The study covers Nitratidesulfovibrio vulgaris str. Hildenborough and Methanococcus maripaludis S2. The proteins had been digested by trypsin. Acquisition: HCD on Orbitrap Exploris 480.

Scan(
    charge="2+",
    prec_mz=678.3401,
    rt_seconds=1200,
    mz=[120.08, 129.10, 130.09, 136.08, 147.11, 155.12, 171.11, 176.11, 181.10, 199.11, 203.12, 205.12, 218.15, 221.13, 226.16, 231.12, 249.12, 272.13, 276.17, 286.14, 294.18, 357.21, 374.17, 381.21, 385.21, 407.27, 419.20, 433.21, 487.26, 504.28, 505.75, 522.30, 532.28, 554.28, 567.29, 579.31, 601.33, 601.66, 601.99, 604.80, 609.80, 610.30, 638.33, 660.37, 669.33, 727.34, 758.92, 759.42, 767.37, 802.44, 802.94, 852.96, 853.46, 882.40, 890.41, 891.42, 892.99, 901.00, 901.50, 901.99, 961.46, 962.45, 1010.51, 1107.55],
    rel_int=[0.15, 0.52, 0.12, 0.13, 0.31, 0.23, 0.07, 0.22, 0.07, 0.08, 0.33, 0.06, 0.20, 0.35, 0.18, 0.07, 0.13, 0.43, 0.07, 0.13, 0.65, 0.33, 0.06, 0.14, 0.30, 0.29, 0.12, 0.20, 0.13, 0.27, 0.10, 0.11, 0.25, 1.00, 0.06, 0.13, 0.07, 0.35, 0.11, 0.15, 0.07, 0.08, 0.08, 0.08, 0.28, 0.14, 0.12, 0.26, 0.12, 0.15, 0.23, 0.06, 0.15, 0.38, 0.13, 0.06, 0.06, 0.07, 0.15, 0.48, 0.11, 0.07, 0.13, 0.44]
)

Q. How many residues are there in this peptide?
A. 11 residues long.

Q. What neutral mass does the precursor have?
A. Result 1354.666 Da; calc: (m/z − 1.00728) × 2.

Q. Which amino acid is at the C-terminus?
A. Residue: lysine (K).

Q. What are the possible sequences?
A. FTPKDEAWYAK (0.99)

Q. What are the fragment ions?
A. {"imm. F": 120.08, "y1-H2O": 129.10, "y1-NH3": 130.09, "imm. Y": 136.08, "y1": 147.11, "y2": 218.15, "a2": 221.13, "b2-H2O": 231.12, "b2": 249.12, "y3": 381.21, "y8 2+": 505.75, "y9 2+": 554.28, "y4": 567.29, "y10 2+": 604.80, "y5": 638.33, "precursor-H2O 2+": 669.33, "int(PKDEAW)": 727.34, "y6": 767.37, "y7": 882.40, "y9": 1107.55}

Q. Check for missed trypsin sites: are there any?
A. The count is 1, after K4.

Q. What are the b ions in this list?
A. b2.

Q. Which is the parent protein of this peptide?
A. Aminotransferase, class IV (DVU_3047, Q726Q9, Nitratidesulfovibrio vulgaris), residues 145 to 155.

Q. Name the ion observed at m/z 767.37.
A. The peak at m/z 767.37 comes from y6, that is, the last 6 residues (EAWYAK), charge 1+.